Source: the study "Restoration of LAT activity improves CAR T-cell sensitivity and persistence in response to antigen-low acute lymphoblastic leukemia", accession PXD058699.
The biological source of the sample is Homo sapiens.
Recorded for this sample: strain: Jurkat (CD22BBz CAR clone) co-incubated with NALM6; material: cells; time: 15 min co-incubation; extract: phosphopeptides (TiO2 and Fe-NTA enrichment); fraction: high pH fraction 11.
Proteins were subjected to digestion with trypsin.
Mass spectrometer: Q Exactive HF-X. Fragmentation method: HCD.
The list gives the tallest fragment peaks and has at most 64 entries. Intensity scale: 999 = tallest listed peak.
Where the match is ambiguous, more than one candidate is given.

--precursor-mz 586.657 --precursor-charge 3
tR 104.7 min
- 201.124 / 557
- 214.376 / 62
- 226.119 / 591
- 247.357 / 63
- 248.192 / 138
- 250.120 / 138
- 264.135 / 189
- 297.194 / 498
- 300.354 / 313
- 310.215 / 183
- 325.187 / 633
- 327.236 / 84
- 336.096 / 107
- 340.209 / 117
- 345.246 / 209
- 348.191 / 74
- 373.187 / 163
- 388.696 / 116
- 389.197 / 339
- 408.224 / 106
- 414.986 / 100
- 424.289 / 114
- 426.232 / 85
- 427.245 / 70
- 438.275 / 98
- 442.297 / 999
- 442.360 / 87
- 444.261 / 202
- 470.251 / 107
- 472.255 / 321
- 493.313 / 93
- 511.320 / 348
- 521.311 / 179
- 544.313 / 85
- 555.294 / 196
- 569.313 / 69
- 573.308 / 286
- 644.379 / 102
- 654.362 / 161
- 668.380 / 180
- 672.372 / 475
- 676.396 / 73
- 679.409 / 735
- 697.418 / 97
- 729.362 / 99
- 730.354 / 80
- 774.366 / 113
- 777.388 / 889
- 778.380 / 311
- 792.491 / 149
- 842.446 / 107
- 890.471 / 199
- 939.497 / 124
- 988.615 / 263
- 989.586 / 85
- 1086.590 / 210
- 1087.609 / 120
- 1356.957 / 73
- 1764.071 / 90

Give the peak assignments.
201.124 -> b2, 226.119 -> internal PGA, 248.192 -> y2, 310.215 -> internal PVL, 325.187 -> internal PGAV, 327.236 -> y3-H2O, 336.096 -> internal PAS[Phospho], 340.209 -> y7-H3PO4 2+, 345.246 -> y3, 348.191 -> b3, 373.187 -> internal FPGA, 389.197 -> y7 2+, 424.289 -> y4-H2O, 442.297 -> y4, 511.320 -> y5-H3PO4, 521.311 -> internal PGAVPV, 555.294 -> b6-H2O, 573.308 -> b6, 644.379 -> a7, 654.362 -> b7-H2O, 672.372 -> b7, 679.409 -> y7-H3PO4, 777.388 -> y7, 792.491 -> y8-H3PO4, 890.471 -> y8, 988.615 -> y10-H3PO4, 1086.590 -> y10

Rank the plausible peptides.
TVFPGAVPVLPAS[Phospho]PPPK[Label:2H(4)]
Match probability: 0.99